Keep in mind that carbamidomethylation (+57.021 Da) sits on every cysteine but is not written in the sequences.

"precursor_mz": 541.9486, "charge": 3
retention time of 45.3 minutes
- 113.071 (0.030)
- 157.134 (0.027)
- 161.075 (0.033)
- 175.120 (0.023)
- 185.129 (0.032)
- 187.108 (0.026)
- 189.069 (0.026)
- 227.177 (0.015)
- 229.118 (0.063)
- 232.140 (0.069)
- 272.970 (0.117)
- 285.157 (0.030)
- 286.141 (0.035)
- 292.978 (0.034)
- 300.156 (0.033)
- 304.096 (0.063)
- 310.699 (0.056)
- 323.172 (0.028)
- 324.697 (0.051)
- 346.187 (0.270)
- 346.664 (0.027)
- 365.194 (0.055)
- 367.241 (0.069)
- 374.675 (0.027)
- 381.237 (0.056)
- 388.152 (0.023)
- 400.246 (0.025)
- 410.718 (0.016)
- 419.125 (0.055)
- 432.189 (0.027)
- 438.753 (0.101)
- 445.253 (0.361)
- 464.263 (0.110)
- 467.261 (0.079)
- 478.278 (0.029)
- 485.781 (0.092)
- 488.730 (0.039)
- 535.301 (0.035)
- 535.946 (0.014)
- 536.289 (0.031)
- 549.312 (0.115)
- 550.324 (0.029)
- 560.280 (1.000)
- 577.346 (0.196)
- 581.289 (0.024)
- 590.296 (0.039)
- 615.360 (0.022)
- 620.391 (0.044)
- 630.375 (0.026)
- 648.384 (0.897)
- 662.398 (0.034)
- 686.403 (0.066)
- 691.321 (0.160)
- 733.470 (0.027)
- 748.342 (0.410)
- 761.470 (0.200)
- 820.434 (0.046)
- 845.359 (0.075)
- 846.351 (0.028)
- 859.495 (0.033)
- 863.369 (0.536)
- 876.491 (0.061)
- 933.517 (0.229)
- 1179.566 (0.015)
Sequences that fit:
1) VGHAVLAIN(deam)GMDVNGR, probability 99%
Modifications: deamidation on N9
Formula: C68H114N22O22S
Theoretical neutral mass: 1622.8199 Da
Precursor error: +2.5 ppm
Source protein: Trafficking protein particle complex subunit 4 (TRAPPC4, Q9Y296)
Species: Homo sapiens
Order not shown by the fragments: V1-A4
Fragment ions: y(1) 175.12; y(2) 232.14; y(3) 346.19; y(4) 445.25; y(5) 560.28; y(6) 691.32; y(7) 748.34; y(7)++ 374.68; y(8) 863.37; y(8)++ 432.19; y(9)++ 488.73; b(4) 365.19; b(5) 464.26; b(6) 577.35; b(7) 648.38; b(7)++ 324.70; b(8) 761.47; b(8)++ 381.24; b(9) 876.49; b(9)++ 438.75; b(10) 933.52; b(10)++ 467.26; b(12)++ 590.30; y(8)-H2O 845.36; y(8)-NH3 846.35; b(7)-H2O 630.38; b(12)-H2O++ 581.29; a(7) 620.39; a(8) 733.47; precursor-H2O+++ 535.95; internal-LA-CO 157.13; internal-GM-CO 161.08; internal-LA 185.13; internal-GM 189.07; internal-IN(deam) 229.12; internal-IN(deam)G 286.14; internal-AIN(deam) 300.16; internal-N(deam)GM 304.10; internal-N(deam)GMD 419.13

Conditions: The sample analysed here came from Homo sapiens. Proteins were subjected to digestion with trypsin. The fragmentation method was HCD.